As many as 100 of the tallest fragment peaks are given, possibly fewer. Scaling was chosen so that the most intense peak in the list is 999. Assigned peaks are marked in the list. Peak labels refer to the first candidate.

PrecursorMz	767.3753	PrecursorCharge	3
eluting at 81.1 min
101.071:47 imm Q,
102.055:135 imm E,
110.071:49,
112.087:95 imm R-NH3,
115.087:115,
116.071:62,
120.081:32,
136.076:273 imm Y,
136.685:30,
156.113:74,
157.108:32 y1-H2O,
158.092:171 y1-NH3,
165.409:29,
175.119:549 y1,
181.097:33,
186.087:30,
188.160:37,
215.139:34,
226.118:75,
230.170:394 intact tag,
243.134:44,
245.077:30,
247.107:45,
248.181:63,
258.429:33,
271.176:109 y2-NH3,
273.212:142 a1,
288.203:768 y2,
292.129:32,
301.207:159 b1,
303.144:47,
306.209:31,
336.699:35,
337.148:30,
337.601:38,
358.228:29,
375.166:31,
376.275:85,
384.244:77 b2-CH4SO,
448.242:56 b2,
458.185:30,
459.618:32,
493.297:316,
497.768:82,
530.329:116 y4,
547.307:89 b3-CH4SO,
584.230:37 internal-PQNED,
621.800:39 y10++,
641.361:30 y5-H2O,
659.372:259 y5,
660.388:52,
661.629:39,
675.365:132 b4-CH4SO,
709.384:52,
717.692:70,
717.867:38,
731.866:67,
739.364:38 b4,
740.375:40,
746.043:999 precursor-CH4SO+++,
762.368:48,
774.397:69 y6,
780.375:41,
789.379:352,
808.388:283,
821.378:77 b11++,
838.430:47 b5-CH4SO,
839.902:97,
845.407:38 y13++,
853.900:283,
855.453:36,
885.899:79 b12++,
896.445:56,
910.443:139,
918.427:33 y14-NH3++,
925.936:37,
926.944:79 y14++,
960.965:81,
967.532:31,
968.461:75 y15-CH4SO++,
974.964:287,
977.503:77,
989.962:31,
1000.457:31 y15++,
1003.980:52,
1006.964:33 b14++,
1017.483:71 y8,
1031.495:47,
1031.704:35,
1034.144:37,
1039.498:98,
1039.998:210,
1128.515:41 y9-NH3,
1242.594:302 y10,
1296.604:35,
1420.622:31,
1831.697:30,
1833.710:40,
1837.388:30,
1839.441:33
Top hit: [TMT6plex]-AM[Oxidation]YQYRPQNEDELELR
Confidence in the match: firm, 99%
Alternatives: none
Molecular formula: C96[13C]4H155N26[15N]O33S | Calculated monoisotopic mass: 2299.1106 Da | Precursor error: -2.8 ppm | Explained intensity: 56% | Bond coverage: 11 of 15 | Source protein: Vinexin (Sorbs3, Q9R1Z8) | Protein positions: 681-696 | Species: Mus musculus | Stretches of unproven order: Y5-R6, P7-Q8, N9-E10, L13-E14

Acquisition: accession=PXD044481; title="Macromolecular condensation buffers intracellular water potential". Sample source (organism): Mus musculus. Conditions of this sample: material: primary lung fibroblasts; tmt channels: control, hypoosmotic, hyperosmotic, low temperature, high temperature (duplicates) mixed in one run. Enzyme: trypsin. The mass spectrometer used was Q Exactive, with HCD as the fragmentation method.